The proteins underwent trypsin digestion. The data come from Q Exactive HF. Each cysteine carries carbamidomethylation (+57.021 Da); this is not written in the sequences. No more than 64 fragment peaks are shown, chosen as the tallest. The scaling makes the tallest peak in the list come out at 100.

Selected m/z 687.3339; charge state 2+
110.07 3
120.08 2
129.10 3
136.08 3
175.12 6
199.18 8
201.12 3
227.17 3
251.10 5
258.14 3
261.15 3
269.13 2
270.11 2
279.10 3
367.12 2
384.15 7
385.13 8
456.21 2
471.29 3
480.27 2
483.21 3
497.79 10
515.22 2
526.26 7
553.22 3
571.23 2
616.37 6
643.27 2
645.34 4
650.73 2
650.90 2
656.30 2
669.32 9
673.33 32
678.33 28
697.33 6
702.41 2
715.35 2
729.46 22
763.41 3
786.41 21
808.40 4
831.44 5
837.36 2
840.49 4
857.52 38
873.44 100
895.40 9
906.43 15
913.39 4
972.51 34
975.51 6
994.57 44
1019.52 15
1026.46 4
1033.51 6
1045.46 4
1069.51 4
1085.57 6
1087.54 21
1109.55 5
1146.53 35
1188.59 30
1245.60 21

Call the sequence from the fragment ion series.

For the precursor at m/z 687.3339 in charge state 2+, the neutral mass is 1372.653 Da.

Series: y; read from: C-terminus; start: water plus a proton (19.018):
y1 175.12: +156.10 = R
y? 526.26: +351.14 = an unread stretch
y? 673.33: +147.07 = F
y? 786.41: +113.08 = L/I
y? 873.44: +87.03 = S
y? 972.51: +99.07 = V
y? 1087.54: +115.03 = D
y? 1188.59: +101.05 = T
y? 1245.60: +57.01 = G
Final y -> MH+: 128.06 = Q

So far the sequence reads QGTDVSLF(351.14 Da)R, with masses in place of the unread parts. I and L are not distinguished.

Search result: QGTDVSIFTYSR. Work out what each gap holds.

351.14: TYS, 351.143 by calculation
The whole peptide comes to 1372.662 Da, against 1372.653 measured.

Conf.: very likely, 90%
Fragment ions: imm(F) (120.08) | imm(Y) (136.08) | y1 (175.12) | SI internal (201.12) | YS internal (251.10) | b3-H2O (269.13) | b3-NH3 (270.11) | b4-H2O (384.15) | b4-NH3 (385.13) | y4 (526.26) | b6-NH3 (571.23) | y5-NH3 (656.30) | y5 (673.33) | prec-H2O 2+ (678.33) | y6 (786.41) | y7 (873.44) | y8 (972.51) | y9 (1087.54) | y10 (1188.59) | y11 (1245.60)